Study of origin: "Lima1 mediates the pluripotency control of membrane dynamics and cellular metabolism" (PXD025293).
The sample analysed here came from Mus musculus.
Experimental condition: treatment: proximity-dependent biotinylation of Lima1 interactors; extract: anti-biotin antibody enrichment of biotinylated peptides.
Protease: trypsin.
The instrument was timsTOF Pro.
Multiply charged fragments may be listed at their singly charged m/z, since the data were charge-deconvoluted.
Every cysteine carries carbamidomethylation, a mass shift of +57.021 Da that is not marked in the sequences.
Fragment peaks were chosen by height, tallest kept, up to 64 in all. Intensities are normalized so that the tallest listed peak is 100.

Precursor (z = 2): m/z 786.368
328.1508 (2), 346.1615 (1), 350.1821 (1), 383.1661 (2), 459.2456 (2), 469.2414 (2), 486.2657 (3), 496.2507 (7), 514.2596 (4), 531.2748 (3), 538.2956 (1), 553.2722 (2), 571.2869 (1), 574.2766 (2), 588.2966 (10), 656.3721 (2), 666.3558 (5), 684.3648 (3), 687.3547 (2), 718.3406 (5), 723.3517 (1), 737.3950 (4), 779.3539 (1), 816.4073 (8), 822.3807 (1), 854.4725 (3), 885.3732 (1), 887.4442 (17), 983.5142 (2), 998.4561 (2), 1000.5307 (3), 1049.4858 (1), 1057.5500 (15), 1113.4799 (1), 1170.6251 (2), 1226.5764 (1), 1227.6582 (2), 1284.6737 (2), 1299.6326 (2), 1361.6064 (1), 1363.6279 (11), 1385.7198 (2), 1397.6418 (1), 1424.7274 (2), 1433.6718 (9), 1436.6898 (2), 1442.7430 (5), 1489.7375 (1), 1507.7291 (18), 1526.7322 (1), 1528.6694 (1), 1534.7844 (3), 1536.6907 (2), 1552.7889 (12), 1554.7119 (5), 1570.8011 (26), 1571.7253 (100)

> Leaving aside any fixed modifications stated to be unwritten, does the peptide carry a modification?
Yes. On the peptide: oxidation on M11.

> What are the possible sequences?
HAHLDIEAFTM[Oxidation]DR [99%]

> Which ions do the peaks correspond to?
328.1508 b3-H2O
346.1615 b3
459.2456 b4
574.2766 b5
687.3547 b6
816.4073 b7
885.3732 y7
887.4442 b8
998.4561 y8
1049.4858 y9-CH4SO
1113.4799 y9
1226.5764 y10
1299.6326 y11-CH4SO
1363.6279 y11
1397.6418 b12
1571.7253 p

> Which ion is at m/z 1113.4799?
The ion y9 gives the peak at m/z 1113.4799; it corresponds to the last 9 residues (DIEAFTMDR), charge 1+.

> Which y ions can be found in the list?
y7, y8, y9, y10 and y11.